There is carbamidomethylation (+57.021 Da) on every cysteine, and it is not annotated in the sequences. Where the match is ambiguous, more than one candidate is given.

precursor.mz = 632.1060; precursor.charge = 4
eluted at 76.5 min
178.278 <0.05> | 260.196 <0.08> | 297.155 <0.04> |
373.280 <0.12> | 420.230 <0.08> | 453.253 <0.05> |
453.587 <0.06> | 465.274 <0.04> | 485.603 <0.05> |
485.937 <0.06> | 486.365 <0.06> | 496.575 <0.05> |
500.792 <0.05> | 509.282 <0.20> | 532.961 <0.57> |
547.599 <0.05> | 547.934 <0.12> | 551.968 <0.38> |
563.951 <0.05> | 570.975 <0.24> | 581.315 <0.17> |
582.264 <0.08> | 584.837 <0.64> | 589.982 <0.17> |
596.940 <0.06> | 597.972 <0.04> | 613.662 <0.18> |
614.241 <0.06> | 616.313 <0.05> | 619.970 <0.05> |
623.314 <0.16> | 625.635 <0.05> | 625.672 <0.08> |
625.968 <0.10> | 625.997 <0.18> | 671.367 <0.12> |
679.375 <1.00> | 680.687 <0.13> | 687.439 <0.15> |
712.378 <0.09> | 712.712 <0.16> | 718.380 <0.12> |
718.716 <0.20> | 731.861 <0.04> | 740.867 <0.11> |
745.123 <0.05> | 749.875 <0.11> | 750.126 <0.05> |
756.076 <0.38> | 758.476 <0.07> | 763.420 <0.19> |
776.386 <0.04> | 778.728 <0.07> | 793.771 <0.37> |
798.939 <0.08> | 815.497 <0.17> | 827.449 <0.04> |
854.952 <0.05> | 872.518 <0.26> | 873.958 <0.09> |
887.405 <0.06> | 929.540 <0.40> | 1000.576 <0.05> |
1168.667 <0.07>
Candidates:
* RRGAPQPAAGGAAPVPAAGGGANSLLLK - 0.98
Modifications: none
Formula: C109H185N37O32
Calculated mass: 2524.3986 Da
Bond coverage: 15 of 27
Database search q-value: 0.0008
Protein's organism: Mus musculus
Measured neutral mass: 2524.395 Da
Stretches of unproven order: R1-A9, G10-A13, N23-S24
Ions assigned: 260.196 = y2, 373.280 = y3, 486.365 = y4, 687.439 = y6, 758.476 = y7, 815.497 = y8, 872.518 = y9, 929.540 = y10, 465.274 = y10^2, 1000.576 = y11, 500.792 = y11^2, 1168.667 = y13, 584.837 = y13^2, 453.253 = b9^2, 581.315 = b13^2, 420.230 = b14^3, 679.375 = b15^2, 485.603 = b16^3, 509.282 = b17^3, 798.939 = b18^2, 532.961 = b18^3, 827.449 = b19^2, 551.968 = b19^3, 570.975 = b20^3, 589.982 = b21^3, 613.662 = b22^3, 680.687 = b24^3, 718.380 = b25^3, 756.076 = b26^3, 793.771 = b27^3, 297.155 = internal APQ, 485.937 = b16^3 13C, 718.716 = b25^3 13C

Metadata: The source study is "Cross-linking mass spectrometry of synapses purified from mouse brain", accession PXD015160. Taxonomy: Mus musculus. Synaptosomes cross-linked with 1 mM DSSO, urea denaturation, DTT/iodoacetamide, Lys-C and trypsin digestion, C18 desalting, SCX fractionation; C18 reversed-phase LC, Orbitrap Fusion CID-MS2-MS3-ETD-MS2. The sample: material: hippocampal synaptosomes; treatment: DSSO cross-linking. Digest: trypsin. For these measurements the instrument was LTQ Orbitrap and fragmentation was done by CID.